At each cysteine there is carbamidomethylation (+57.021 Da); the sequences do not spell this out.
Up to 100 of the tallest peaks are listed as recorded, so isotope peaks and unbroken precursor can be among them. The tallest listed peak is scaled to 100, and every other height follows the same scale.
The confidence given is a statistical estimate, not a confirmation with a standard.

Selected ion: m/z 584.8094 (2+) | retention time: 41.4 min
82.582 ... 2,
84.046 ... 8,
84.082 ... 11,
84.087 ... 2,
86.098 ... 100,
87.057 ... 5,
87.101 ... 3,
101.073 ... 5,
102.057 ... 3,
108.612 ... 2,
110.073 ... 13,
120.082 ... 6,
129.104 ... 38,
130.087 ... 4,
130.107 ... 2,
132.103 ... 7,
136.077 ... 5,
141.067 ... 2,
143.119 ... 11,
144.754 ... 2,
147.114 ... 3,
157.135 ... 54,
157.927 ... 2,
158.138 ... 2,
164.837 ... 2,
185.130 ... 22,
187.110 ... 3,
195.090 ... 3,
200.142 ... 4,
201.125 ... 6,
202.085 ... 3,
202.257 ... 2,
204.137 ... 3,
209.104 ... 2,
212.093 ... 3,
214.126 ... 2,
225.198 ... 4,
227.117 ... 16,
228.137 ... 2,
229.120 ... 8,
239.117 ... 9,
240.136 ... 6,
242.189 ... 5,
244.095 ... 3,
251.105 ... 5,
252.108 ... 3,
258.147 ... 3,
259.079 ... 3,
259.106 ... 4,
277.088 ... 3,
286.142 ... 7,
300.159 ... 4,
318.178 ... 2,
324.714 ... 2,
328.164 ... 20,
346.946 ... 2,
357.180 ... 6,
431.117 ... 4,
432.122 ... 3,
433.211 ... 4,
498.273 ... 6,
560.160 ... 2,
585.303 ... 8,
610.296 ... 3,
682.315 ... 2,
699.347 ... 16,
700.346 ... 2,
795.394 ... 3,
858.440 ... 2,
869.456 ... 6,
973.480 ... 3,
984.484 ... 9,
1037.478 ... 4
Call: ALDGINSGITHA
Match probability: 0.99
Alternatives: none in contention
Molecular formula: C49H81N15O18
Cleavages seen: 7 of 11
From protein: Suprabasin (SBSN, Q6UWP8)
Species: Homo sapiens
Peptide ends: one end was not made by the enzyme
Order not fixed by the main ion series: A1-L2, N6-S7, G8-I9, H11-A12
Peak labels: 86.098 [immonium L/I], 157.135 [a2+], 185.130 [b2+], 328.164 [y3+], 227.117 [y2+], 699.347 [y7+], 110.073 [immonium H], 984.484 [y10+], 239.117 [internal TH], 229.120 [internal LD], 286.142 [internal LDG], 357.180 [b4+], 240.136 [internal SGI-H2O], 869.456 [y9+], 498.273 [y5+], 201.125 [internal LD-CO], 87.057 [immonium N], 300.159 [b3+], 259.106 [internal NSG], 200.142 [internal IN-CO], 258.147 [internal SGI], 87.101 [immonium L/I 13C], 202.085 [internal NS], 682.315 [y7-NH3+], 700.346 [y7+ 13C], 209.104 [y2-H2O+], 228.137 [internal IN], 158.138 [a2+ 13C]

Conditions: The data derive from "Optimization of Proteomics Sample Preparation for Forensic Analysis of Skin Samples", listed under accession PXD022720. Sample source (organism): Homo sapiens. Sample details: material: epidermal skin (pooled from donors); extract: ProteaseMAX surfactant; time: 16 h trypsin digestion; digestion temperature: 37 °C. Proteins were cut into peptides with trypsin. Mass spectrometer: Q Exactive.